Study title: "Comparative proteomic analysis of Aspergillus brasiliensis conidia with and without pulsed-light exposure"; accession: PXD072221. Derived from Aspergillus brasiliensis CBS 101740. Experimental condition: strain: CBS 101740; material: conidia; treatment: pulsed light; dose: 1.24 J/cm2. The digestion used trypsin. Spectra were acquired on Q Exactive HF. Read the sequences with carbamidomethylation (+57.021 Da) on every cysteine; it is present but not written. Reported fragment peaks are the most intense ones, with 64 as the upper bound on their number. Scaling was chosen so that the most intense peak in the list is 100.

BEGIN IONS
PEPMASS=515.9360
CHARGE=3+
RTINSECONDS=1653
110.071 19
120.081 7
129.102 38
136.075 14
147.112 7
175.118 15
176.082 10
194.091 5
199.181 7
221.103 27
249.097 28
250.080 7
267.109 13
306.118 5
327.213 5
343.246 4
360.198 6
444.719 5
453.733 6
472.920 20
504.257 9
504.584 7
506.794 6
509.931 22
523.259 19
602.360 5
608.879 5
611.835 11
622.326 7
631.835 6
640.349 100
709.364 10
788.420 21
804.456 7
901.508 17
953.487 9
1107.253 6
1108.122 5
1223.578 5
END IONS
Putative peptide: EHGLRPFSVYQGR
Match confidence: near certain, 99%
Alternative assignments: n/a
Formula: C69H104N22O19
Calculated mass: 1544.7848 Da
Precursor mass error: +0.9 ppm
Backbone bonds with an ion: 9 of 12
Species: Aspergillus brasiliensis
Precursor neutral mass: 1544.786 Da
Peak assignments: 175.118 -> y1 +R, 360.198 -> y3 +QG, 523.259 -> y4 +Y, 622.326 -> y5 +V, 709.364 -> y6 +S, 953.487 -> y8 +PF, 611.835 -> y10++ +LR, 640.349 -> y11++ +G, 472.920 -> y12+++ +H, 267.109 -> b2 +EH, 631.835 -> y11-NH3++, 249.097 -> b2-H2O, 306.118 -> b3-H2O, 453.733 -> b8-H2O++, 509.931 -> prec-H2O+++, 327.213 -> internal-GLR, 110.071 -> imm H, 120.081 -> imm F, 136.075 -> imm Y